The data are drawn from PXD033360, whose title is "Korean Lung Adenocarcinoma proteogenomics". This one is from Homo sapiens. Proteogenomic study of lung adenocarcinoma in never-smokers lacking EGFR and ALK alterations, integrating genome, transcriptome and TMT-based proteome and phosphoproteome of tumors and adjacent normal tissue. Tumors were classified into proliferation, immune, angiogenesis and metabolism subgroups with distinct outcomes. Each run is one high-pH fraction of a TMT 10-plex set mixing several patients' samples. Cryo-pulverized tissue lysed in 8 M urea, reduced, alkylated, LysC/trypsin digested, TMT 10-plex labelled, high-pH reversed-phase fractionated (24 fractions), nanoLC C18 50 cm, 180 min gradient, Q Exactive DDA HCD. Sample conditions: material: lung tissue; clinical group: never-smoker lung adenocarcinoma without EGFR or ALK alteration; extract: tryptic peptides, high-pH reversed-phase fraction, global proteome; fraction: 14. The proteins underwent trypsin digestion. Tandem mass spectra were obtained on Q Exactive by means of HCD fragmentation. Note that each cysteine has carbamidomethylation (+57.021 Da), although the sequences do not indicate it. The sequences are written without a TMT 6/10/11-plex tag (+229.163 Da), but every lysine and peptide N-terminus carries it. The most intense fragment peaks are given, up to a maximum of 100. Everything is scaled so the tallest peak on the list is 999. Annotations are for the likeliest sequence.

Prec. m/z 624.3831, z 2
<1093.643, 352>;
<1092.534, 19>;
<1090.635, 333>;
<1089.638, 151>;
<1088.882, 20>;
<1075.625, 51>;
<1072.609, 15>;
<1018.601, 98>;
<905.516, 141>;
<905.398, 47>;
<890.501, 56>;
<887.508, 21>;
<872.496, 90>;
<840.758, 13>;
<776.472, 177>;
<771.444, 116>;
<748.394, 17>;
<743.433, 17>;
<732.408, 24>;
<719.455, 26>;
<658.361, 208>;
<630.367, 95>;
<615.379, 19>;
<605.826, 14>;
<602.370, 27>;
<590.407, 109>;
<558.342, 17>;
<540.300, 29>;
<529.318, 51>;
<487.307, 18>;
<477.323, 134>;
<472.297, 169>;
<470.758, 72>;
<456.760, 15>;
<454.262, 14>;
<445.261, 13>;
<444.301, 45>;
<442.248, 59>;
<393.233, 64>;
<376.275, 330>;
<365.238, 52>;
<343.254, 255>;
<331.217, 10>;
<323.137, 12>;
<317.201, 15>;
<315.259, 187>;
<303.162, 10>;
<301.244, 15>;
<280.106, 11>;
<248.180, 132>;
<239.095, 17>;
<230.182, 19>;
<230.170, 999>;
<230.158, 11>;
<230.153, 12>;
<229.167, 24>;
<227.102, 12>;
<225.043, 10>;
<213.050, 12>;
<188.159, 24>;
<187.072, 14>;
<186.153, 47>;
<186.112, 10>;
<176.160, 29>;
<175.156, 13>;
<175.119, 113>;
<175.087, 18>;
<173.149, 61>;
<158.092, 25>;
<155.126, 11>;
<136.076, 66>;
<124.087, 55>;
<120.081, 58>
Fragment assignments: 230.170 -> cleaved tag, 315.259 -> a1, 343.254 -> b1, 376.275 -> y1, 444.301 -> a2, 472.297 -> b2, 477.323 -> y2, 529.318 -> b3, 590.407 -> y3, 615.379 -> precursor-H2O^2, 630.367 -> a4, 658.361 -> b4, 719.455 -> y4, 771.444 -> b5, 776.472 -> y5, 872.496 -> b6, 887.508 -> y6-H2O, 905.516 -> y6
Candidate: LEGELTK
Estimated probability: 99%
PTMs: only the fixed ones
Formula: C50[13C]8H100N10[15N]2O17
Theoretical neutral mass: 1246.7538 Da
Error: -1.8 ppm
Matched intensity: 56%
Source protein: Spliceosome associated factor 3, U4/U6 recycling protein (SART3, Q15020)
Residues: 124-130
Taxon: Homo sapiens
Precursor neutral mass: 1246.752 Da
Order not shown by the fragments: none